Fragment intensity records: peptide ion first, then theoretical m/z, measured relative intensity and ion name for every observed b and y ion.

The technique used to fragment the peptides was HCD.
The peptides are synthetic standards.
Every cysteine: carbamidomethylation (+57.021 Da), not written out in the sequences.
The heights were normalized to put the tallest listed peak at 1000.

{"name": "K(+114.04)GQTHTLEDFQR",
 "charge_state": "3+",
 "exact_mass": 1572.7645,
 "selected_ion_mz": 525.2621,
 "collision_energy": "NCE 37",
 "msms": {"175.119": [310, "y(1)"], "303.178": [100, "y(2)"], "333.670": [120, "b(5) 2+"], "384.193": [30, "b(6) 2+"], "450.246": [780, "y(3)"], "523.257": [190, "y(8) 2+"], "529.273": [40, "b(4)"], "565.273": [610, "y(4)"], "573.781": [80, "y(9) 2+"], "666.332": [380, "b(5)"], "694.315": [1000, "y(5)"], "767.379": [30, "b(6)"], "807.400": [800, "y(6)"], "908.447": [790, "y(7)"], "1045.506": [240, "y(8)"], "1146.554": [110, "y(9)"]}}

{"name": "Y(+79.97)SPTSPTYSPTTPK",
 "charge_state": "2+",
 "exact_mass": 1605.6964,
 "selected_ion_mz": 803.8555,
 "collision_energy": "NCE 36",
 "msms": {"147.113": [50, "y(1)"], "244.166": [380, "y(2)"], "331.069": [90, "b(2)"], "345.213": [90, "y(3)"], "428.122": [10, "b(3)"], "496.258": [150, "y(9) 2+"], "529.169": [50, "b(4)"], "539.774": [50, "y(10) 2+"], "543.314": [420, "y(5)"], "630.346": [260, "y(6)"], "638.825": [40, "y(12) 2+"], "793.409": [140, "y(7)"], "894.457": [130, "y(8)"], "991.509": [1000, "y(9)"], "1078.542": [510, "y(10)"], "1179.589": [160, "y(11)"], "1276.642": [60, "y(12)"]}}

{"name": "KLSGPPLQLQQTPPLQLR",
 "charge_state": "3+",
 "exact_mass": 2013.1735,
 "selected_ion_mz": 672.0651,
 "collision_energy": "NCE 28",
 "msms": {"175.119": [30, "y(1)"], "242.150": [90, "b(5) 2+"], "242.186": [20, "b(2)"], "288.203": [20, "y(2)"], "290.676": [60, "b(6) 2+"], "313.703": [50, "y(5) 2+"], "329.218": [30, "b(3)"], "347.218": [30, "b(7) 2+"], "362.229": [470, "y(6) 2+"], "386.240": [50, "b(4)"], "411.248": [70, "b(8) 2+"], "412.753": [30, "y(7) 2+"], "416.262": [30, "y(3)"], "467.790": [80, "b(9) 2+"], "483.293": [40, "b(5)"], "529.346": [20, "y(4)"], "531.819": [70, "b(10) 2+"], "595.848": [60, "b(11) 2+"], "626.398": [180, "y(5)"], "646.372": [100, "b(12) 2+"], "693.429": [150, "b(7)"], "723.451": [1000, "y(6)"], "814.978": [10, "y(14) 2+"], "821.488": [290, "b(8)"], "824.499": [310, "y(7)"], "934.572": [230, "b(9)"], "952.557": [290, "y(8)"], "1062.631": [160, "b(10)"], "1080.616": [80, "y(9)"], "1190.689": [20, "b(11)"], "1193.700": [20, "y(10)"], "1291.737": [60, "b(12)"]}}